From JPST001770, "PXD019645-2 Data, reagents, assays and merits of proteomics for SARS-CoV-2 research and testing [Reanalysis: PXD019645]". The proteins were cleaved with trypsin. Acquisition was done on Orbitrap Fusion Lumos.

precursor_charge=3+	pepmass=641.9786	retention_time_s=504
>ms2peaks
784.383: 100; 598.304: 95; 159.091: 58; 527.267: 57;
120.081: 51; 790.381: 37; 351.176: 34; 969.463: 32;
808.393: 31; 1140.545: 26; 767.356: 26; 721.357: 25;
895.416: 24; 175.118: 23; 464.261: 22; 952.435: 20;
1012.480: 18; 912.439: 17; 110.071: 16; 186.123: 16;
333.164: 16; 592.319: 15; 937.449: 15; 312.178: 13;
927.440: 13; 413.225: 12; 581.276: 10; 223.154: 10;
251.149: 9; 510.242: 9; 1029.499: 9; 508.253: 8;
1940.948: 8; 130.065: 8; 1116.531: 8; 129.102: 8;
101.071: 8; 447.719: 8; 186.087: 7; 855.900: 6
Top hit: NVHIQESFGQWANTHR
Match confidence: 99%
Could also be: nothing close
Mods: none
Elemental formula: C84H122N28O25
Monoisotopic mass: 1922.9136 Da
Error: +0.2 ppm
Share of listed intensity explained: 95%
Peak labels:
175.118,y1
312.178,y2
413.225,y3
527.267,y4
598.304,y5
784.383,y6
912.439,y7
969.463,y8
1116.531,y9
855.900,y14++
351.176,b3
464.261,b4
592.319,b5
721.357,b6
808.393,b7
1012.480,b9
1140.545,b10
510.242,y4-NH3
581.276,y5-NH3
767.356,y6-NH3
895.416,y7-NH3
447.719,y7-H2O++
952.435,y8-NH3
333.164,b3-H2O
790.381,b7-H2O
937.449,b8-H2O
186.123,a2
186.087,internal GQ
223.154,internal HI-CO
251.149,internal HI
508.253,internal HIQE
101.071,immonium Q
110.071,immonium H
120.081,immonium F
159.091,immonium W